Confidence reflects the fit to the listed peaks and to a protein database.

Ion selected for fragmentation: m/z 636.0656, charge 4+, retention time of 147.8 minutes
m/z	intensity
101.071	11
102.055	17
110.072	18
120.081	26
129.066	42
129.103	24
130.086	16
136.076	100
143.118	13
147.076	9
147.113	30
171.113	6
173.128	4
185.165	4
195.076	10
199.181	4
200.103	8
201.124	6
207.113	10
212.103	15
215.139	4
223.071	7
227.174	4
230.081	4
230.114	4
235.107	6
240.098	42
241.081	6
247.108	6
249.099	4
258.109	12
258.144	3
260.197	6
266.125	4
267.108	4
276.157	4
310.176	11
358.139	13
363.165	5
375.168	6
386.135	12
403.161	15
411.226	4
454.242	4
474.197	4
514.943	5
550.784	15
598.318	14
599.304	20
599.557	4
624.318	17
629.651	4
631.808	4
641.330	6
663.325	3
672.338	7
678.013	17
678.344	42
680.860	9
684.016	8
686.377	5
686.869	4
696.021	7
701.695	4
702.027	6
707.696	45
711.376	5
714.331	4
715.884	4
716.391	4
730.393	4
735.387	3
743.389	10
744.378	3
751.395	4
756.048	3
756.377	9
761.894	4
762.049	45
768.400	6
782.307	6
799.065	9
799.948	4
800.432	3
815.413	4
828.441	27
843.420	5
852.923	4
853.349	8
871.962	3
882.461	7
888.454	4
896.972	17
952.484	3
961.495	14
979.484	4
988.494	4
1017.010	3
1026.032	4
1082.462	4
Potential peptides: {"EQYAQEHGLNFQRLLDTSTYK": "confident"}
Modified residues: none | Theoretical neutral mass: 2540.2296 Da | Intensity explained: 60% | Cleavages seen: 12 of 20 | Source protein: Phosphomevalonate kinase (PMVK, Q15126) | Neutral mass: 2540.233 Da
Peak identities:
- 136.08: Y immonium
- 707.70: y18^3
- 762.05: y19^3
- 240.10: b2-H2O
- 147.11: y1
- 828.44: y14^2
- 120.08: F immonium
- 129.10: y1-H2O
- 599.30: y5
- 110.07: H immonium
- 102.06: a1
- 896.97: y15^2
- 130.09: y1-NH3
- 403.16: b3-H2O
- 961.50: y16^2
- 598.32: y15^3
- 143.12: internal GL-CO
- 258.11: b2
- 310.18: y2
- 101.07: Q immonium
- 207.11: internal YA-CO
- 743.39: y12^2
- 147.08: y2-NH3^2
- 684.02: y17^3
- 200.10: internal AQ
- 241.08: b2-NH3
- 235.11: internal YA
- 641.33: y16^3
- 171.11: internal GL
- 363.17: internal QYA
- 267.11: internal EH
- 227.17: internal LL
- 888.45: y15-NH3^2
- 631.81: p-NH3^4
- 230.11: a2
- 714.33: y6
- 249.10: internal EH-H2O
- 411.23: y3
- 474.20: b4-H2O
- 199.18: internal LL-CO
- 1017.01: y17-NH3^2
- 952.48: y16-H2O^2

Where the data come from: This one is from Homo sapiens. Sample details: method: Q Exactive, LC-MS/MS. The peptides come from proteins digested with trypsin. The data were collected using HCD fragmentation.